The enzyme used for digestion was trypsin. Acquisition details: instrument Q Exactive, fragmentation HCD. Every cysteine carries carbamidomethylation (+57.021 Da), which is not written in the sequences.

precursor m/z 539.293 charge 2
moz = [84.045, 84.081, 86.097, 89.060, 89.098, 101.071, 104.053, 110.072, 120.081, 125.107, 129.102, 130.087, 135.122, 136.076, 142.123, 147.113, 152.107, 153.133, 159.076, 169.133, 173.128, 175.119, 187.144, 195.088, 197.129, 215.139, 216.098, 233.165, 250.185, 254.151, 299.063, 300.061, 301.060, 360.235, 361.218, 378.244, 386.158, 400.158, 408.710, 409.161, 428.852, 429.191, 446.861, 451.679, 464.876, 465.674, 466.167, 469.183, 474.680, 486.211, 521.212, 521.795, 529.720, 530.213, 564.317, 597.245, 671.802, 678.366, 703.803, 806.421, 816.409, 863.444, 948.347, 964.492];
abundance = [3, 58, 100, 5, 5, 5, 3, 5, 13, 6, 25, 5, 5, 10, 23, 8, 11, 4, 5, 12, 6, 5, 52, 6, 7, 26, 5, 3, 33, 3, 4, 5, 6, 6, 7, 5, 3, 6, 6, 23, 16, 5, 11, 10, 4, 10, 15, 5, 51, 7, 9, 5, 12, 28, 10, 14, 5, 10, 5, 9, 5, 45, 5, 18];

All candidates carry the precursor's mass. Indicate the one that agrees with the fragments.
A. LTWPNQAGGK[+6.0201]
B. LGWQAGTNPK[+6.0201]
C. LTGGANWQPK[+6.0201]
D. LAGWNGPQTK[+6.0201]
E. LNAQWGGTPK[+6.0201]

Chosen: C (LTGGANWQPK[+6.0201]). Matched b and y ions per candidate: 4 for A, 3 for B, 9 for C, 2 for D and 3 for E.

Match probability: 0.99
Peak assignments:
84.045: imm Q-NH3
86.097: imm L/I
101.071: imm Q
135.122: y1-H2O
153.133: y1
187.144: a2
197.129: b2-H2O
215.139: b2
216.098: int(TGG)
250.185: y2
254.151: b3-H2O
360.235: y3-H2O
361.218: y3-NH3
378.244: y3
429.191: int(NWQ)
564.317: y4
678.366: y5
806.421: y7
863.444: y8
964.492: y9